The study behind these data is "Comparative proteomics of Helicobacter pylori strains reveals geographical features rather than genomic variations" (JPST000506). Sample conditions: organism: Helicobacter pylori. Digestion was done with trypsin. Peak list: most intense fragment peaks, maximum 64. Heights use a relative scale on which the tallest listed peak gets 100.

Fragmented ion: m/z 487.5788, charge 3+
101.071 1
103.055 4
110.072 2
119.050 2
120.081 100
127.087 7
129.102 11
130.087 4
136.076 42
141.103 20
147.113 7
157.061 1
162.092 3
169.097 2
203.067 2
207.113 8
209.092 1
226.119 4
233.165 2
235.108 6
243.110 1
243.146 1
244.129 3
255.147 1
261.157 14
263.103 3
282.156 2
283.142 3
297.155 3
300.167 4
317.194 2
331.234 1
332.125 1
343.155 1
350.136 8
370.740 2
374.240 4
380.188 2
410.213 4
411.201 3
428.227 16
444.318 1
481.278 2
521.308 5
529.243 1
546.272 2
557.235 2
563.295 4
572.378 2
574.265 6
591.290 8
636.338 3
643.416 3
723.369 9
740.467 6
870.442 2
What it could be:
1. [Carbamidomethyl]-KNQYFSDFINK | 70%
Neutral mass: 1459.715 Da
Labelled peaks: 101.071 is imm. Q; 120.081 is imm. F; 129.102 is y1-H2O; 130.087 is y1-NH3; 136.076 is imm. Y; 147.113 is y1; 203.067 is internal SD; 207.113 is internal FS-CO; 235.108 is internal FS; 243.110 is internal NQ; 243.146 is y2-H2O; 244.129 is y2-NH3; 261.157 is y2; 263.103 is internal DF; 282.156 is b2-H2O; 283.142 is b2-NH3; 300.167 is b2; 332.125 is internal FSD-H2O; 350.136 is internal FSD; 374.240 is y3; 410.213 is b3-H2O; 411.201 is b3-NH3; 428.227 is b3; 521.308 is y4; 563.295 is a4; 574.265 is b4-NH3; 591.290 is b4; 636.338 is y5; 723.369 is y6; 870.442 is y7